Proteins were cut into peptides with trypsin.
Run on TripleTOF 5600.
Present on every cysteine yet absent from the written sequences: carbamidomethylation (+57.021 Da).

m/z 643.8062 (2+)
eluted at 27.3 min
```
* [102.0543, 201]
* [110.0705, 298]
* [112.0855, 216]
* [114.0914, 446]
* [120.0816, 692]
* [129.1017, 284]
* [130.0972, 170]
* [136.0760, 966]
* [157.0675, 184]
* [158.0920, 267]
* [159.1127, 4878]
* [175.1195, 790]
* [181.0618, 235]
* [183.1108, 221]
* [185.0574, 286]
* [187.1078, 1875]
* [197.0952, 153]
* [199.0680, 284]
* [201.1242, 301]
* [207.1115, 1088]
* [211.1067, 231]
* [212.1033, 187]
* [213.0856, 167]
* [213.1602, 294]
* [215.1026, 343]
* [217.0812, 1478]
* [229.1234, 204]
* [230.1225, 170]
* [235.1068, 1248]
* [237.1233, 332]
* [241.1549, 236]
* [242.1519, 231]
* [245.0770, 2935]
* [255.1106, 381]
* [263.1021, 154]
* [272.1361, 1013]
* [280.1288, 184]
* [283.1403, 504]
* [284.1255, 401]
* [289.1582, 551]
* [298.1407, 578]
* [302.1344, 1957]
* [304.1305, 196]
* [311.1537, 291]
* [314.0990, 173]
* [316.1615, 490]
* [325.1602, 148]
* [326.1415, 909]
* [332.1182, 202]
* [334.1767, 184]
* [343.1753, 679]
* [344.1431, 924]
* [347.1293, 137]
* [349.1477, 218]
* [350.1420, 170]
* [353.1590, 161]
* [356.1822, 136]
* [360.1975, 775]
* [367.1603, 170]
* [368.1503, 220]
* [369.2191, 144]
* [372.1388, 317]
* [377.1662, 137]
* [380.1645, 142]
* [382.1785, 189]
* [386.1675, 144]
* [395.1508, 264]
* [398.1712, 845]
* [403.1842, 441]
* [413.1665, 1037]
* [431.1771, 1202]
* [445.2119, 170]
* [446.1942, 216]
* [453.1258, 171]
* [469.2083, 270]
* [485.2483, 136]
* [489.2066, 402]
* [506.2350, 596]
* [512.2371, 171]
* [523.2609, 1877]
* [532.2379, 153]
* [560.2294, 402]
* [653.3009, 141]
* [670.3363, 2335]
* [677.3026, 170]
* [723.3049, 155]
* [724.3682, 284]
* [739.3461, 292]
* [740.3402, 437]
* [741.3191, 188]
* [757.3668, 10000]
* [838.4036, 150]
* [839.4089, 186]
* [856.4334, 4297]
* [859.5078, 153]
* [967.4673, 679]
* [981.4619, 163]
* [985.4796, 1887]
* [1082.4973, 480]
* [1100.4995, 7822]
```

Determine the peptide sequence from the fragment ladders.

The precursor, m/z 643.8062 with charge state 2+, has neutral mass 1285.598 Da.

Starting from water plus a proton (19.018), the y series reads from the C-terminus:
y1 175.1195: +156.1017 = R
y2 289.1582: +114.0387 = N
y3 360.1975: +71.0393 = A
y4 523.2609: +163.0634 = Y
y5 670.3363: +147.0754 = F
y6 757.3668: +87.0305 = S
y7 856.4334: +99.0666 = V
y8 985.4796: +129.0462 = E
y9 1100.4995: +115.0199 = D
From the final y ion to the full peptide (MH+): 186.11 = a gap that could be S + V

b series, N-terminal end first, starting from the mass of a proton (1.007):
b2 187.1078: +186.1005 = a gap that could be S + V
b3 302.1344: +115.0266 = D
b4 431.1771: +129.0427 = E

Partial sequence: [186.1005 Da]DEVSFYANR.

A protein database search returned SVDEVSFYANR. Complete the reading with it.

SV accounts for the 186.1005 gap (calc. 186.100).
The peptide's calculated mass is 1285.594 Da.

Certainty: 99%
Ion assignments:
102.0543: E immonium
112.0855: R-NH3 immonium
120.0816: F immonium
136.0760: Y immonium
158.0920: y1-NH3
159.1127: a2
175.1195: y1
187.1078: b2
207.1115: internal SF-CO
215.1026: internal VD
217.0812: internal DE-CO
235.1068: internal SF
245.0770: internal DE
272.1361: y2-NH3
284.1255: b3-H2O
289.1582: y2
302.1344: b3
334.1767: internal VSF
343.1753: y3-NH3
344.1431: internal VDE
349.1477: internal YAN
360.1975: y3
382.1785: internal FYA
398.1712: internal SFY
403.1842: a4
413.1665: b4-H2O
431.1771: b4
469.2083: internal SFYA
506.2350: y4-NH3
512.2371: b5-H2O
523.2609: y4
653.3009: y5-NH3
670.3363: y5
739.3461: y6-H2O
740.3402: y6-NH3
757.3668: y6
839.4089: y7-NH3
856.4334: y7
967.4673: y8-H2O
985.4796: y8
1082.4973: y9-H2O
1100.4995: y9